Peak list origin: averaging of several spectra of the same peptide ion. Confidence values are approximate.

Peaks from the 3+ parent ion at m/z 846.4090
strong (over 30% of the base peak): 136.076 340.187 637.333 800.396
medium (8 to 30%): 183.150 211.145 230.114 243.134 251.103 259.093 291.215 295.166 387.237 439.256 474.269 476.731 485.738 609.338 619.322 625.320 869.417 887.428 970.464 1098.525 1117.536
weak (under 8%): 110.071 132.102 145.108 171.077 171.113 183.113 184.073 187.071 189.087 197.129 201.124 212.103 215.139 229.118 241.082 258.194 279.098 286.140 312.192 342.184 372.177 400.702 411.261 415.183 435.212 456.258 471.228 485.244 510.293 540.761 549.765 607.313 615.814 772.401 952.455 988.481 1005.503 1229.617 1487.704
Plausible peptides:
#1 [+144.1021]-IESYYSTQIEEMPLEVADYL (confidence 99%)
Elemental formula: C112[13C]3H173N22[15N]O39S; Calculated monoisotopic mass: 2536.2053 Da; Explained intensity: 84%; Order not shown by the fragments: Q8-I9, M12-D18
Annotated peaks: y1+ (132.102), imm(Y) (136.076), intact tag (145.108), internal ST-H2O (171.077), internal VA (171.113), internal PL-CO (183.150), internal AD (187.071), internal ST (189.087), internal EV-CO (201.124), internal PL (211.145), internal TQ-H2O (212.103), internal IE-CO (215.139), internal EV (229.118), internal TQ (230.114), internal EE-H2O (241.082), internal IE (243.134), internal SY (251.103), b1+ (258.194), internal EE (259.093), internal DY (279.098), internal VAD (286.140), y2+ (295.166), internal PLE (340.187), internal MPL (342.184), internal IEE (372.177), b2+ (387.237), internal EVAD (415.183), internal PLEV (439.256), b3-H2O+ (456.258), internal EMPL (471.228), b3+ (474.269), internal PLEVA (510.293), a4+ (609.338), b4-H2O+ (619.322), internal PLEVAD (625.320), b4+ (637.333), a5+ (772.401), b5+ (800.396), b6-H2O+ (869.417), b6+ (887.428), b7-H2O+ (970.464), b7+ (988.481), b8-H2O+ (1098.525), b9+ (1229.617), b11+ (1487.704)

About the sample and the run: Sample: Plasmodium falciparum. The experiment used HCD for fragmentation.